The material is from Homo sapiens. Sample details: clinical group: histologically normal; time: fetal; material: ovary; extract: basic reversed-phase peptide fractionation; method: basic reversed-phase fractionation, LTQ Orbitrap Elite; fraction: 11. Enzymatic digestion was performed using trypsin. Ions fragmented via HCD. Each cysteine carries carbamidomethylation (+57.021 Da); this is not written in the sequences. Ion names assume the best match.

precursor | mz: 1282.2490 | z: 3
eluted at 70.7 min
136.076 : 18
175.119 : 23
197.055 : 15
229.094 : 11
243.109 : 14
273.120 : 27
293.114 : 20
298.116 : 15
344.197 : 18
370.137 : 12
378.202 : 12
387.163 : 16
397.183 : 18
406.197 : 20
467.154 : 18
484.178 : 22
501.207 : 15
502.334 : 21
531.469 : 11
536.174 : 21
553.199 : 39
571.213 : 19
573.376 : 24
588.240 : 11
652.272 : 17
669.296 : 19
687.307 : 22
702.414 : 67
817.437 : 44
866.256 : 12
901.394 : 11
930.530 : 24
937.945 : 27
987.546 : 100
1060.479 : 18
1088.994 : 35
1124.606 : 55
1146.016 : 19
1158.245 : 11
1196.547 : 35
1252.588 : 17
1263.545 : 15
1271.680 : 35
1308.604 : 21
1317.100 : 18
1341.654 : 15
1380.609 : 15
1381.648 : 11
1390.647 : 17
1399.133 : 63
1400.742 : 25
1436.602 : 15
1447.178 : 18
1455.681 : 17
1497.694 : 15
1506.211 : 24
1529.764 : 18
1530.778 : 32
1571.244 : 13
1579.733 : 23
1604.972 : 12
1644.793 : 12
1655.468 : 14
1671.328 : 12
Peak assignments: 987.55 y9 | 702.41 y6 | 1399.13 y24^2 | 1124.61 y10 | 817.44 y7 | 1196.55 y21^2 | 1271.68 y11 | 1530.78 y13 M+1 | 273.12 b3 | 937.95 y16^2 | 1400.74 y12 | 930.53 y8 | 573.38 y5 | 1506.21 y26^2 | 175.12 y1 | 1579.73 y27^2 | 687.31 b7 | 484.18 b5-NH3 | 502.33 y4 | 1308.60 y23-H2O^2 | 293.11 internal YE | 406.20 internal LYE | 1146.02 y20^2 | 571.21 b6-NH3 | 669.30 b7-H2O | 1529.76 y13 | 136.08 immonium Y | 1455.68 y25^2 | 387.16 b4 | 501.21 b5 | 1497.69 y26-NH3^2 | 243.11 internal QN | 1644.79 y14 | 370.14 b4-NH3 | 378.20 internal TLY | 229.09 internal NN | 588.24 b6
Best match: SGQNNSVFTLYELTN[+0.9840]GEDTEDEEFHGLDEATLLR (0.99)
Modifications: deamidation on N15; Molecular formula: C164H246N42O65; Matched intensity: 69%; From protein: Vacuolar protein-sorting-associated protein 25 (VPS25, Q9BRG1); Protein's organism: Homo sapiens; Observed mass: 3843.725 Da; Residues whose order the peaks leave open: S1-Q3, Y11-L13, N15-D18, T19-E20, T31-L33